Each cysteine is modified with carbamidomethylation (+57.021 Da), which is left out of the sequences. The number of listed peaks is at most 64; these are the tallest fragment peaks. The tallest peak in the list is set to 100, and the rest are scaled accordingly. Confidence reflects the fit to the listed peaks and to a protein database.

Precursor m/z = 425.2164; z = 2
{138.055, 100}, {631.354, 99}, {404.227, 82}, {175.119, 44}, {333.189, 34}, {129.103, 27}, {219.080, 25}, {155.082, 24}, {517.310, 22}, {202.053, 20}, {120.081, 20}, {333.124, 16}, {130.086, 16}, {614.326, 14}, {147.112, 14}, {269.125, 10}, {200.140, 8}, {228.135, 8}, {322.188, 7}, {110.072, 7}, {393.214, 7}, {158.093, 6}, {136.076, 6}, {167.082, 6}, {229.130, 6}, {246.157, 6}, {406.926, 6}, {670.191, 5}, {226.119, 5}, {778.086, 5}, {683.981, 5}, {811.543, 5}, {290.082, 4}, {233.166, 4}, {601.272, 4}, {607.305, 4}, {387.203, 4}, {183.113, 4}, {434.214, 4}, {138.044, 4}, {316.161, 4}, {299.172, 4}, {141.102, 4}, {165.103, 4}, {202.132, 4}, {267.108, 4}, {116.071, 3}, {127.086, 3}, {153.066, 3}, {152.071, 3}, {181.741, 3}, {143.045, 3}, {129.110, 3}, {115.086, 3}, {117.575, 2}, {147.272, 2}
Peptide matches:
* AM[+15.9949]NLASAR - 99%
Modifications: oxidation on M2
Molecular formula: C33H60N12O12S
Theoretical neutral mass: 848.4174 Da
Precursor mass error: +1.0 ppm
From protein: Serine/arginine repetitive matrix protein 2 (SRRM2, Q9UQ35)
Location: 2239-2246
Labelled peaks: {"b(2)-CH4SO": 155.082, "y(1)-NH3": 158.093, "y(1)": 175.119, "internal NL-CO": 200.140, "b(2)": 219.080, "internal NL": 228.135, "y(2)-NH3": 229.130, "y(2)": 246.157, "b(3)-CH4SO": 269.125, "internal NLA": 299.172, "y(3)-NH3": 316.161, "b(3)": 333.124, "y(3)": 333.189, "y(4)-NH3": 387.203, "y(4)": 404.227, "y(5)": 517.310, "y(6)-NH3": 614.326, "y(6)": 631.354}

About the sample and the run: Derived from Homo sapiens. The technique used to fragment the peptides was HCD.